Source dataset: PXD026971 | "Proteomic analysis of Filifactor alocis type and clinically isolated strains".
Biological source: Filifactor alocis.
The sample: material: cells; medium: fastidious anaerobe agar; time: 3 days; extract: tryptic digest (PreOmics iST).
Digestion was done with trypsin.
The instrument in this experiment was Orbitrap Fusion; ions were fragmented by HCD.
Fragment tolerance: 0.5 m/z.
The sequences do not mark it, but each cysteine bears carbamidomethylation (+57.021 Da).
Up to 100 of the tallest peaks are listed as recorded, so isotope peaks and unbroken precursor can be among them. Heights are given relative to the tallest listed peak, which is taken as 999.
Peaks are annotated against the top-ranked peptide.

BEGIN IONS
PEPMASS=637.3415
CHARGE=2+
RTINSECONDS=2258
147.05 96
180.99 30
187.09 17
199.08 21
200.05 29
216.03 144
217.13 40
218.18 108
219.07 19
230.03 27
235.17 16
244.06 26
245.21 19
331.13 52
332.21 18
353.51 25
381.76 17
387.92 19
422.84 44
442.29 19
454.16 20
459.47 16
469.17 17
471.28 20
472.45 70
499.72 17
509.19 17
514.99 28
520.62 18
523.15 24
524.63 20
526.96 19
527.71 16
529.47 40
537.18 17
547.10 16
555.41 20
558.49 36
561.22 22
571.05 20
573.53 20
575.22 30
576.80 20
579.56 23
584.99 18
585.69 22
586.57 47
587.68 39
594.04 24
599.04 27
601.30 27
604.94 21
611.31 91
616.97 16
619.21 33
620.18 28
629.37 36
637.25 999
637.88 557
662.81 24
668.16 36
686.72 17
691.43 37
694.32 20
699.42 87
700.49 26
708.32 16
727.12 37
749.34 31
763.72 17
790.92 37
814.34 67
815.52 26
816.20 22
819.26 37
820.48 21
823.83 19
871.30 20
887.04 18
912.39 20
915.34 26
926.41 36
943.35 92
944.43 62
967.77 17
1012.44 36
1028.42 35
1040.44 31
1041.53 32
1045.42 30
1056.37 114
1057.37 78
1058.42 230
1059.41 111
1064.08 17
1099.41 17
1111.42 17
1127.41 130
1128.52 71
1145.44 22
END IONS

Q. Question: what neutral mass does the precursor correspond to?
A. Taking the proton mass 1.00728 off the m/z and then multiplying by 2 gives 1272.668 Da.

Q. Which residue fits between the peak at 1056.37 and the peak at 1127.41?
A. The spacing of 71.04 matches alanine (A), whose residue mass is 71.04.

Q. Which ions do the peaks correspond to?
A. 147.05 = y1; 199.08 = b2-NH3; 200.05 = y2-H2O; 216.03 = b2; 218.18 = y2; 547.10 = a5; 575.22 = b5; 699.42 = y6; 700.49 = y6 13C; 814.34 = y7; 815.52 = y7 13C; 943.35 = b8 or y8; 1040.44 = y9-H2O; 1056.37 = b9; 1057.37 = b9 13C; 1058.42 = y9; 1059.41 = y9 13C; 1099.41 = a10; 1127.41 = b10; 1128.52 = b10 13C

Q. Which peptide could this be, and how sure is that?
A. SQDEDIRVIAK (99%)

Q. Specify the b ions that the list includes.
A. b2, b5, b9 and b10.

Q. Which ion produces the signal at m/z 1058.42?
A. The identity of the m/z 1058.42 peak is y9: the last 9 residues (DEDIRVIAK), charge 1+.

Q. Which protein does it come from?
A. Tetratricopeptide repeat protein (HMPREF0389_01253, D6GT16), residues 514 to 524.